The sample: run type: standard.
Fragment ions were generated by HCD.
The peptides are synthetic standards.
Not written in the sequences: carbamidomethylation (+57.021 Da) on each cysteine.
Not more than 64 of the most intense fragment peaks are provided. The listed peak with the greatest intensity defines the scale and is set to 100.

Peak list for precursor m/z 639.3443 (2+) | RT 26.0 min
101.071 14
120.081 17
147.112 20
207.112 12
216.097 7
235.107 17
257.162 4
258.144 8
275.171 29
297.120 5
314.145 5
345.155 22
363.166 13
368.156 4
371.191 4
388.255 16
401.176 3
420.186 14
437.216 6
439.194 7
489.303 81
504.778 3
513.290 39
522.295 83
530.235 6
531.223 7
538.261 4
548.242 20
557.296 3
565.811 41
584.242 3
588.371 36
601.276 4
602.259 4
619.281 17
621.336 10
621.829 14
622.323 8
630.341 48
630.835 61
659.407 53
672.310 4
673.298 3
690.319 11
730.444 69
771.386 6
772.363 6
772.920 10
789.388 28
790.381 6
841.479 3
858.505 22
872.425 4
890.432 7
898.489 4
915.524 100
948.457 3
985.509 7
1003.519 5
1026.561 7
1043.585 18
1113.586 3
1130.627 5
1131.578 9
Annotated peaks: Imm-Q at 101.071, Imm-F at 120.081, y1+ at 147.112, a2+ at 207.112, int(SQ) at 216.097, b2+ at 235.107, y2-H2O+ at 257.162, y2-NH3+ at 258.144, y2+ at 275.171, int(QGQ) at 314.145, b3-H2O+ at 345.155, b3+ at 363.166, y3+ at 388.255, int(SQGQ) at 401.176, b4+ at 420.186, y4+ at 489.303, y10-H2O++ at 513.290, y10++ at 522.295, b5-H2O+ at 530.235, b5-NH3+ at 531.223, b5+ at 548.242, y11-NH3++ at 557.296, y11++ at 565.811, y5+ at 588.371, b6-H2O+ at 601.276, b6-NH3+ at 602.259, b6+ at 619.281, precursor-H2O++ at 630.341, precursor-NH3++ at 630.835, y6+ at 659.407, b7-H2O+ at 672.310, b7-NH3+ at 673.298, b7+ at 690.319, y7+ at 730.444, b8-NH3+ at 772.363, b8+ at 789.388, y8-NH3+ at 841.479, y8+ at 858.505, b9-H2O+ at 872.425, b9+ at 890.432, y9+ at 915.524, b10-H2O+ at 985.509, b10+ at 1003.519, y10-NH3+ at 1026.561, y10+ at 1043.585, b11+ at 1131.578
Plausible peptides:
#1 FSQGQAAVTIQK, 99%
Explained intensity: 91%
Observed mass: 1276.674 Da